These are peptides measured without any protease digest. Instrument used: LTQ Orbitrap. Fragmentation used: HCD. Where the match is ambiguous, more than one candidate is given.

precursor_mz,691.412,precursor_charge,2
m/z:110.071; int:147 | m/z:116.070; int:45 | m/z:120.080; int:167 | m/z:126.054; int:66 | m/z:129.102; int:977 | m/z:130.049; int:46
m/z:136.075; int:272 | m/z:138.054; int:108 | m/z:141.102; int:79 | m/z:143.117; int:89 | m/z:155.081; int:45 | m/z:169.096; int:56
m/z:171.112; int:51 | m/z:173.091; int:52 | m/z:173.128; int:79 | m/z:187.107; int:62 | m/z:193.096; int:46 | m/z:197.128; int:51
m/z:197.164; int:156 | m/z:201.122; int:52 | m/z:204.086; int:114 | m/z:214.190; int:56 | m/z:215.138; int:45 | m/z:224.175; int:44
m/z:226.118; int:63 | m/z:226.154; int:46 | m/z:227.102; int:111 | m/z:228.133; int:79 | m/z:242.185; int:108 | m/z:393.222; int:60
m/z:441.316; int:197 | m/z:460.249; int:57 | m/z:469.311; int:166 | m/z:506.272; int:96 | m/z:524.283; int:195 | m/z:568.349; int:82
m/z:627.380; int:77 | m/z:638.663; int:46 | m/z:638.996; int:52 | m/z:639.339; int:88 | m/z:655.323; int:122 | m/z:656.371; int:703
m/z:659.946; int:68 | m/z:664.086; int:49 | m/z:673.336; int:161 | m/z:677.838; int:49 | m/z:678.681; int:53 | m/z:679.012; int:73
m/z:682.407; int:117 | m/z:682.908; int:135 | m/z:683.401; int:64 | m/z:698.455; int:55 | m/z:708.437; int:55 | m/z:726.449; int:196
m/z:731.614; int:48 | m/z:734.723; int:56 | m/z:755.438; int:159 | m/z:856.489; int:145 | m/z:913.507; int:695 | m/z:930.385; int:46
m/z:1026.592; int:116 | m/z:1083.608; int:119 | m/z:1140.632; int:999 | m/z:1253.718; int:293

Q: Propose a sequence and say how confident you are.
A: KIGGIGTVPVGRVE (very strong, 99%)

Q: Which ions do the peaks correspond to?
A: y1-H2O = 130.049, int. IG-CO = 143.117, int. IG = 171.112, int. TV-CO = 173.128, int. VP = 197.128, int. TV = 201.122, a2 = 214.190, b2-H2O = 224.175, int. IGG = 228.133, b2 = 242.185, a5 = 441.316, y4 = 460.249, b5 = 469.311, b12++ = 568.349, b7 = 627.380, y6-NH3 = 639.339, y6 = 656.371, precursor-H2O++ = 682.407, precursor-H2O++ isotope = 682.908, a8 = 698.455, b8-H2O = 708.437, b8 = 726.449, y7 = 755.438, y8 = 856.489, y9 = 913.507, y10 = 1026.592, y11 = 1083.608, y12 = 1140.632, y13 = 1253.718

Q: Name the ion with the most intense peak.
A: The peak at m/z 1140.632 is y12: the last 12 residues (GGIGTVPVGRVE), charge 1+.

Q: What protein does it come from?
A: Elongation factor 1-alpha 1 (EEF1A1, P68104), residues 255 to 268; it is shared, with other genes numbering 2.